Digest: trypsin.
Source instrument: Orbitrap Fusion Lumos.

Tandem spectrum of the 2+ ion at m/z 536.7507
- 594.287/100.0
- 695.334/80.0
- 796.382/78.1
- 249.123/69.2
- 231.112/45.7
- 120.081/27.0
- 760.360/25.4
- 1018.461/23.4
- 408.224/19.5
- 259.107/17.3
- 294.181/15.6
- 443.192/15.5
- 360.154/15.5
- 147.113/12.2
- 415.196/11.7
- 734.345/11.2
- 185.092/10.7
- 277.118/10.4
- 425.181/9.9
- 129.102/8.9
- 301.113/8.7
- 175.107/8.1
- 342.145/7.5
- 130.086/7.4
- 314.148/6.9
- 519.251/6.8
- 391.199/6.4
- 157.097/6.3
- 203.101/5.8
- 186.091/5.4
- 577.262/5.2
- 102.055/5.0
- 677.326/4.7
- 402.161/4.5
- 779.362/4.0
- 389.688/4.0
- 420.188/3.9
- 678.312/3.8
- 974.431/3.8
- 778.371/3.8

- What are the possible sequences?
  EFTTGENFK - 0.99

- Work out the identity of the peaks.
  102.055: a1 | 120.081: Imm-F | 129.102: y1-H2O | 130.086: y1-NH3 | 147.113: y1 | 175.107: int(TT-CO) | 185.092: int(TT-H2O) | 203.101: int(TT) | 249.123: a2 | 259.107: b2-H2O | 277.118: b2 | 294.181: y2 | 301.113: int(GEN) | 360.154: b3-H2O | 389.688: y7-H2O++ | 391.199: y3-NH3 | 402.161: int(TGEN) | 408.224: y3 | 519.251: y4-H2O | 577.262: y5-NH3 | 594.287: y5 | 677.326: y6-H2O | 678.312: y6-NH3 | 695.334: y6 | 778.371: y7-H2O | 779.362: y7-NH3 | 796.382: y7

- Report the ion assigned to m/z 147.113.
  Peak at m/z 147.113, assigned y1: the last residue (K), charge 1+.